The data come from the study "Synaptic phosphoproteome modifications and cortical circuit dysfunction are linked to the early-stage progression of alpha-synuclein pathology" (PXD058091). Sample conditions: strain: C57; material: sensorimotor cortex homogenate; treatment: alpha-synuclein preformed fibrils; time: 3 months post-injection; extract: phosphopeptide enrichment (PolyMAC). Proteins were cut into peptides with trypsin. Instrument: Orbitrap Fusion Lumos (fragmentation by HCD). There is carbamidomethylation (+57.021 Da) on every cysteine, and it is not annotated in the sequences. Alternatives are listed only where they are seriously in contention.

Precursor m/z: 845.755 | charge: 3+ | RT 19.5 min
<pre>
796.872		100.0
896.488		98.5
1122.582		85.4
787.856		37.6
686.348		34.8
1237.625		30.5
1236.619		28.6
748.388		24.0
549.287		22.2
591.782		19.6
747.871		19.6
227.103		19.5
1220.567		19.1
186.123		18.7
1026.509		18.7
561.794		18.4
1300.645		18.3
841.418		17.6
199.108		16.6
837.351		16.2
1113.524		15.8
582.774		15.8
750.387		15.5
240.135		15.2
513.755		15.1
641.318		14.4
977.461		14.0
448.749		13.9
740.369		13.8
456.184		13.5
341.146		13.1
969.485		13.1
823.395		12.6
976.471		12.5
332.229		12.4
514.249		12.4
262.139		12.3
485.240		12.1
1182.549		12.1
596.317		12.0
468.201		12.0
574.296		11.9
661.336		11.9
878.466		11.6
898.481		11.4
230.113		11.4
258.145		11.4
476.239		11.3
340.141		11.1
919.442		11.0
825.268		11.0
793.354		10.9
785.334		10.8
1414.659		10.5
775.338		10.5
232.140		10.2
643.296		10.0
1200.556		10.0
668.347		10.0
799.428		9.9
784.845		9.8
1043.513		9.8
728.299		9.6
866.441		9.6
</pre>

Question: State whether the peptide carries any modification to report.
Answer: No modifications to list.

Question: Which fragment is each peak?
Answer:
ion	m/z
y8+	896.488
y10+	1122.582
y6+	686.348
y11+ isotope	1237.625
y11+	1236.619
y5+	549.287
b13-H2O++	591.782
internal PE	227.103
b11+	1026.509
y10++	561.794
b9+	841.418
internal PE-CO	199.108
b12+	1113.524
b11++	513.755
b14-H2O++	641.318
y8++	448.749
b8+	740.369
internal NPE	341.146
b10+	969.485
b9-H2O+	823.395
y2+	262.139
b10++	485.240
b13-H2O+	1182.549
b6+	596.317
internal PEPLH	574.296
y8-H2O+	878.466
internal TQ	230.113
b10-H2O++	476.239
b13+	1200.556
y12++	668.347
y7+	799.428

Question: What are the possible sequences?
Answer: KTHSAASGTQGSSVNPEPLHSSLDK (secure)

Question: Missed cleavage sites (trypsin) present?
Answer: 1, on the C-terminal side of K1.

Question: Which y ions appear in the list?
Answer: y2, y5, y6, y7, y8, y10, y11 and y12.